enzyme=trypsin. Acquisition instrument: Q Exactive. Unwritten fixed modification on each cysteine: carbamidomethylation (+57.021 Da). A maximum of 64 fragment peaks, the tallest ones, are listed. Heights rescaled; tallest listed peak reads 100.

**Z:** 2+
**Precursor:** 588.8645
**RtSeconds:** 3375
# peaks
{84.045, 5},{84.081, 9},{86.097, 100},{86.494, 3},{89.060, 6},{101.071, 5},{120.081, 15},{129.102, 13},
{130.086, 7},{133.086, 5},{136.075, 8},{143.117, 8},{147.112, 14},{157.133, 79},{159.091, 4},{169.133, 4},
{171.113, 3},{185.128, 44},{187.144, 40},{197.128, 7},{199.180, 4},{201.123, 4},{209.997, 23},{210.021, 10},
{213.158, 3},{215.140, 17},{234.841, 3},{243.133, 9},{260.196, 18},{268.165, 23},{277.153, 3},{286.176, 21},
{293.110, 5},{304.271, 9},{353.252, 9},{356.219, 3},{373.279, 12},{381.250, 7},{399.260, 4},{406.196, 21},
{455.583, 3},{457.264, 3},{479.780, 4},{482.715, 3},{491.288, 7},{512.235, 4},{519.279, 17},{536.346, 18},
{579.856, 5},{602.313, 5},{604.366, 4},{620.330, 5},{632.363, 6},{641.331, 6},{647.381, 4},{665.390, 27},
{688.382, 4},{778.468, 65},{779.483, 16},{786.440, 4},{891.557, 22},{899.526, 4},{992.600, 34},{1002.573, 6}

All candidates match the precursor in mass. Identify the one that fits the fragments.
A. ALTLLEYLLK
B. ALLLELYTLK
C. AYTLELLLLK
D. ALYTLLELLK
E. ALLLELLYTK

Best fit: A
Matched b and y ions stand at 11 for A, 4 for B, 3 for C, 5 for D and 3 for E.

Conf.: 99%
Peaks accounted for: imm(E-H2O) (84.045) | imm(K-NH3) (84.081) | imm(L/I) (86.097) | y1-H2O (129.102) | y1-NH3 (130.086) | imm(Y) (136.075) | y1 (147.112) | a2 (157.133) | b2 (185.128) | internal LT-CO (187.144) | internal LT-H2O (197.128) | internal LT (215.140) | internal LE (243.133) | y2 (260.196) | b3-H2O (268.165) | internal YL (277.153) | b3 (286.176) | internal EY (293.110) | internal LLE (356.219) | y3 (373.279) | b4-H2O (381.250) | b4 (399.260) | internal LEY (406.196) | internal TLLE (457.264) | internal LLEY (519.279) | y4 (536.346) | precursor-H2O++ (579.856) | y5-H2O (647.381) | y5 (665.390) | y6 (778.468) | b7-H2O (786.440) | y7 (891.557) | b8-H2O (899.526) | y8 (992.600)